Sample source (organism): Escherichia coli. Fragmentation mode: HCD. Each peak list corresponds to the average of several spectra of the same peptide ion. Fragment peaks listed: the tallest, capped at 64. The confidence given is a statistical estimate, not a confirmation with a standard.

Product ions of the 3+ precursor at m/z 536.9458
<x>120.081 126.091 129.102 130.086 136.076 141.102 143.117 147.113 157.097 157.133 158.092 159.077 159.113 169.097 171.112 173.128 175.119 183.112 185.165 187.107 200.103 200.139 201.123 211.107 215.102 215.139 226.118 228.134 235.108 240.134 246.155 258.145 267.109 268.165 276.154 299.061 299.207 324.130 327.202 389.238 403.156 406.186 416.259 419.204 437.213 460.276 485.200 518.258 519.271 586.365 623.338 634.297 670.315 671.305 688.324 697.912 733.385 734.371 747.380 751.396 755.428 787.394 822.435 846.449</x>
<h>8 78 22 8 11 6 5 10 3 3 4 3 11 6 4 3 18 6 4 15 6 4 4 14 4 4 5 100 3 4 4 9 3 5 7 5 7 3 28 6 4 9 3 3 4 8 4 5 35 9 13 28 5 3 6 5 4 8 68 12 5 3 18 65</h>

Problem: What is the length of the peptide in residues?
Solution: Length: 16 residues.

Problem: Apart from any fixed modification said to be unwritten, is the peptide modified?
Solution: No.

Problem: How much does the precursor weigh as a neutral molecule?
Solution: 1607.816 Da = 3 × (m/z − 1.00728).

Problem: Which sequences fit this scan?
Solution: VSVSGSGNVAQYAIEK
Probability correct: 99%

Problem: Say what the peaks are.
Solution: y(1)-H2O+ (129.102); y(1)-NH3+ (130.086); immonium Y (136.076); y(1)+ (147.113); a(2)+ (159.113); b(2)-H2O+ (169.097); b(2)+ (187.107); y(2)-H2O+ (258.145); b(3)-H2O+ (268.165); y(2)+ (276.154); y(3)+ (389.238); y(4)+ (460.276); y(5)+ (623.338); b(8)-H2O+ (670.315); b(8)+ (688.324); y(6)-H2O+ (733.385); y(6)-NH3+ (734.371); y(6)+ (751.396); b(9)+ (787.394); y(7)+ (822.435)

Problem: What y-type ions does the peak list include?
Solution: y1, y2, y3, y4, y5, y6 and y7.